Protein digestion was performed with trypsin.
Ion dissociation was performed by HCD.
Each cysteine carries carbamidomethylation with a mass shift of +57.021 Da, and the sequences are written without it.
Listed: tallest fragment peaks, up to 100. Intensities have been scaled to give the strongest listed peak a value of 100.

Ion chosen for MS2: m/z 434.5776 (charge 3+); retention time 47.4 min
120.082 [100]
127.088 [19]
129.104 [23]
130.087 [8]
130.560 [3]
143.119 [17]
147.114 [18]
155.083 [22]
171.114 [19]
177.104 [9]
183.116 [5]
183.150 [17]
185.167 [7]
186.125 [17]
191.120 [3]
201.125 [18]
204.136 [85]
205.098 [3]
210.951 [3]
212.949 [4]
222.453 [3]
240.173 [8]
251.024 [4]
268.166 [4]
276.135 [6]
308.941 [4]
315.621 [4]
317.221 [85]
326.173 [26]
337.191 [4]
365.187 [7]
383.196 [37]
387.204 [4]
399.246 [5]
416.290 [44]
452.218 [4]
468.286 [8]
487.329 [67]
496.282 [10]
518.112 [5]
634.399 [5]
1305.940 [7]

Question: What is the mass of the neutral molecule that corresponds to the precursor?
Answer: The calculation (m/z − 1.00728) × 3 returns 1300.711 Da.

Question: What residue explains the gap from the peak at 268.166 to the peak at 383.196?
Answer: Measured gap 115.030 versus residue mass 115.027: a match to aspartate (D).

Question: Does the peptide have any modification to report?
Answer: Modifications to report: none.

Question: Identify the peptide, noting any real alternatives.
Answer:
#1 GPIDIDGFAVLGK, 0.99

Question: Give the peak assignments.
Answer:
- 120.082: imm. F
- 127.088: a(2)
- 129.104: y(1)-H2O
- 130.087: y(1)-NH3
- 143.119: int AV-CO
- 147.114: y(1)
- 155.083: b(2)
- 171.114: int AV
- 177.104: int GF-CO
- 186.125: y(2)-H2O
- 204.136: y(2)
- 205.098: int GF
- 240.173: a(3)
- 268.166: b(3)
- 276.135: int GFA
- 317.221: y(3)
- 326.173: int PID
- 365.187: b(4)-H2O
- 383.196: b(4)
- 416.290: y(4)
- 468.286: a(5)
- 487.329: y(5)
- 496.282: b(5)
- 634.399: y(6)

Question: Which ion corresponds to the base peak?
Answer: m/z 120.082: imm. F, the immonium ion of phenylalanine.

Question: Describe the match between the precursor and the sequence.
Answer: The theoretical m/z is 434.5748, which gives an error of +6.3 ppm.

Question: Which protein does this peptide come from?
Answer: Collagen alpha-1(IX) chain (COL9A1, P20849), residues 210 to 222.

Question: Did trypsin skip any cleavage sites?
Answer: No missed sites.